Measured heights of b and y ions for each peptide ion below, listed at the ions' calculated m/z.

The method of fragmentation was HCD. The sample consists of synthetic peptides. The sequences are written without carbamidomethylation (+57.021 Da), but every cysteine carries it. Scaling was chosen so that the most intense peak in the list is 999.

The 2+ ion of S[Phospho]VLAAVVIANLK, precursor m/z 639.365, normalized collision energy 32
[
	898.572:999 [y9]
	827.535:849 [y8]
	657.429:609 [y6]
	756.498:559 [y7]
	380.158:430 [b3]
	267.074:330 [b2]
	558.361:310 [y5]
	445.277:260 [y4]
	1011.656:260 [y10]
	374.240:160 [y3]
	451.195:80 [b4]
	260.197:50 [y2]
	147.113:30 [y1]
	522.232:30 [b5]
]

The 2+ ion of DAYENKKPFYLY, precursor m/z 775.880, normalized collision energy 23
[
	685.343:999 [b11++]
	682.848:589 [y10++]
	718.366:559 [y11++]
	849.410:450 [b7]
	702.350:380 [y5]
	295.165:320 [y2]
	1072.583:320 [y8]
	628.801:300 [b10++]
	830.445:290 [y6]
	350.135:280 [b3]
	1256.595:230 [b10]
	479.177:200 [b4]
	1201.625:200 [y9]
	1093.531:150 [b9]
	187.071:130 [b2]
	601.316:130 [y9++]
	958.540:120 [y7]
	593.220:90 [b5]
	721.315:90 [b6]
	182.081:60 [y1]
	458.229:50 [y3]
	1364.688:50 [y10]
	946.463:40 [b8]
]

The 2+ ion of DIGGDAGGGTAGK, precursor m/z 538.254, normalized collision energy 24
[
	847.390:999 [y11]
	229.118:360 [b2]
	547.283:170 [y7]
	618.321:120 [y8]
	790.369:100 [y10]
	424.199:90 [y11++]
	286.140:70 [b3]
	733.348:60 [y9]
	458.188:50 [b5]
	343.161:40 [b4]
	490.262:40 [y6]
	204.134:30 [y2]
	480.741:30 [y12++]
	275.171:20 [y3]
	433.241:10 [y5]
]

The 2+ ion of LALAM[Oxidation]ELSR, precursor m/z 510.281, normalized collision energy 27
[
	722.350:999 [y6]
	185.128:979 [b2]
	418.221:979 [y7++]
	835.434:729 [y7]
	651.313:549 [y5]
	298.213:270 [b3]
	906.471:270 [y8]
	504.278:240 [y4]
	453.739:180 [y8++]
	361.679:170 [y6++]
	262.151:150 [y2]
	326.160:130 [y5++]
	375.235:100 [y3]
	369.250:70 [b4]
	175.119:50 [y1]
	645.328:30 [b6]
	516.285:20 [b5]
	758.412:10 [b7]
]

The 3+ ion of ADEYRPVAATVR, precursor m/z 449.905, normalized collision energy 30
[
	581.322:999 [y10++]
	638.836:849 [y11++]
	516.801:599 [y9++]
	517.309:529 [y5]
	187.071:230 [b2]
	713.430:160 [y7]
	446.272:130 [y4]
	175.119:110 [y1]
	357.219:100 [y7++]
	435.269:100 [y8++]
	375.235:80 [y3]
	635.278:40 [b5]
	366.669:30 [b6++]
	831.400:30 [b7]
	274.187:20 [y2]
	316.114:20 [b3]
	616.378:20 [y6]
	902.437:20 [b8]
	318.143:10 [b5++]
]

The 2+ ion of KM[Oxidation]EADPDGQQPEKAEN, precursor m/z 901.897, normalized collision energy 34
[
	591.244:999 [b5]
	687.331:829 [y6]
	1212.549:569 [y11]
	461.235:380 [y4]
	1116.463:360 [b10]
	1000.469:240 [y9]
	835.870:190 [b15++]
	803.324:170 [b7]
	276.138:160 [b2]
	771.349:150 [b14++]
	988.404:140 [b9]
	476.217:110 [b4]
	405.180:90 [b3]
	860.345:70 [b8]
	133.061:60 [y1]
	558.735:50 [b10++]
	590.278:50 [y5]
	262.103:40 [y2]
	333.140:40 [y3]
	1398.613:40 [y13]
]

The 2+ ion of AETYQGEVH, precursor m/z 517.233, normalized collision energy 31
[
	201.087:999 [b2]
	833.379:589 [y7]
	417.193:200 [y7++]
	732.331:130 [y6]
	302.135:120 [b3]
	366.669:60 [y6++]
	441.209:20 [y4]
	962.421:20 [y8]
	384.188:10 [y3]
]

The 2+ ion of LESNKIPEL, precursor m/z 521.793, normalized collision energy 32
[
	358.197:999 [y3]
	243.134:929 [b2]
	685.388:609 [b6]
	572.304:569 [b5]
	132.102:270 [y1]
	800.451:250 [y7]
	911.483:170 [b8]
	471.281:130 [y4]
	929.494:100 [y8]
	261.145:70 [y2]
	782.441:70 [b7]
	599.376:60 [y5]
	713.419:50 [y6]
	444.209:40 [b4]
	391.724:20 [b7++]
]

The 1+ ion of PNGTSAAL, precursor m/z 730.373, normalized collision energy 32
[
	370.172:999 [b4]
	269.124:839 [b3]
	212.103:789 [b2]
	599.278:430 [b7]
	528.241:360 [b6]
	457.204:190 [b5]
	203.139:110 [y2]
	519.277:90 [y6]
]

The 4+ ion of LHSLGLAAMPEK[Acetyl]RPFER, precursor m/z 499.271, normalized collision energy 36
[
	550.796:999 [y8++]
	437.748:250 [y6++]
	651.835:220 [y10++]
	616.316:190 [y9++]
	175.119:150 [y1]
	367.533:130 [y8+++]
	508.288:130 [b5]
	621.372:130 [b6]
	763.446:120 [b8]
	692.409:110 [b7]
	502.270:100 [y7++]
	687.353:100 [y11++]
	251.150:90 [b2]
	548.283:80 [y4]
	338.182:20 [b3]
]

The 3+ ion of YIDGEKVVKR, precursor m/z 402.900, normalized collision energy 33
[
	465.772:999 [y8++]
	501.351:809 [y4]
	408.259:719 [y7++]
	402.282:639 [y3]
	175.119:599 [y1]
	629.446:410 [y5]
	522.314:280 [y9++]
	315.227:200 [y5++]
	303.214:180 [y2]
	815.510:150 [y7]
	930.537:140 [y8]
	758.488:70 [y6]
	277.155:50 [b2]
	379.748:50 [y6++]
	251.179:20 [y4++]
]

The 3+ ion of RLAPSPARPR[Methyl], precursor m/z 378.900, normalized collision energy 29
[
	341.230:999 [b3]
	433.254:669 [y8++]
	525.314:549 [b5]
	397.735:470 [y7++]
	489.796:450 [y9++]
	189.135:380 [y1]
	286.187:360 [y2]
	305.693:240 [y5++]
	425.256:240 [b8++]
	473.783:200 [b9++]
	610.378:140 [y5]
	794.463:90 [y7]
	270.192:40 [b2]
	143.597:30 [y2++]
	219.645:30 [b4++]
	349.209:30 [y6++]
	693.404:30 [b7]
	697.410:30 [y6]
	513.326:20 [y4]
]

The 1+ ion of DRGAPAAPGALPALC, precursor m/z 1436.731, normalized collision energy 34
[
	1321.704:999 [y14]
	460.222:689 [y4]
	798.418:629 [y8]
	1258.690:380 [b14]
	639.321:280 [b7]
	977.516:230 [b11]
	400.194:210 [b4]
	568.284:160 [b6]
	573.307:140 [y5]
	292.133:120 [y2]
	1037.545:110 [y11]
	864.432:100 [b10]
	272.135:90 [b2]
	869.455:90 [y9]
	329.157:70 [b3]
	793.395:70 [b9]
	1145.606:70 [b13]
	179.048:30 [y1]
	736.374:30 [b8]
	497.247:20 [b5]
	1108.582:20 [y12]
	1165.603:20 [y13]
	363.170:10 [y3]
	1074.569:10 [b12]
]